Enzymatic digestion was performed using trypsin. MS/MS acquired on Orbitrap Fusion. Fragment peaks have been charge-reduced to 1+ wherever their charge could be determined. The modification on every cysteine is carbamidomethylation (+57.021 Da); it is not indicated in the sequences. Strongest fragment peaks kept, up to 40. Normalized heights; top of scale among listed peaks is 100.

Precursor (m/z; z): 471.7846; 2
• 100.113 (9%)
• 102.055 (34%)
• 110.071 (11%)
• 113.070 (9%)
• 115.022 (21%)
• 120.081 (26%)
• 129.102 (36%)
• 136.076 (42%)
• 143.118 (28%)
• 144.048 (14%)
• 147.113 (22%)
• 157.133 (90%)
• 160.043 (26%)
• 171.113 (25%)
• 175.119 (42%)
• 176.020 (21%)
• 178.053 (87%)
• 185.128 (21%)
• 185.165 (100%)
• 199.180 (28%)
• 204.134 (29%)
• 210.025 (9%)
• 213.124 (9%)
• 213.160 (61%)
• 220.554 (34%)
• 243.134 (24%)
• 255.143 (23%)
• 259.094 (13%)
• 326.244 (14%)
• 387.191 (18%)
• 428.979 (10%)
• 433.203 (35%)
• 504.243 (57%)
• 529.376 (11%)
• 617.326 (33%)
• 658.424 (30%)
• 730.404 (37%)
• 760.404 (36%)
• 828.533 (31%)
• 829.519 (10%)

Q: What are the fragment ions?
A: y1-18 129.102 | y1 147.113 | a2 185.165 | y2 204.134 | b2 213.160 | b3 326.244 | y5 433.203 | y6 504.243 | y7 617.326 | y8 730.404

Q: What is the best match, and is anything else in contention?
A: LVLLAGGDGK
Confidence: near certain

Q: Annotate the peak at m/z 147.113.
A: The ion y1 accounts for m/z 147.113: the last residue (K), charge 1+.

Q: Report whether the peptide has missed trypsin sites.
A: The peptide contains none.

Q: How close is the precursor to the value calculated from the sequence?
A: The computed m/z is 471.7846; the error is therefore +0.1 ppm.

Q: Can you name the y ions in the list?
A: y1, y2, y5, y6, y7 and y8.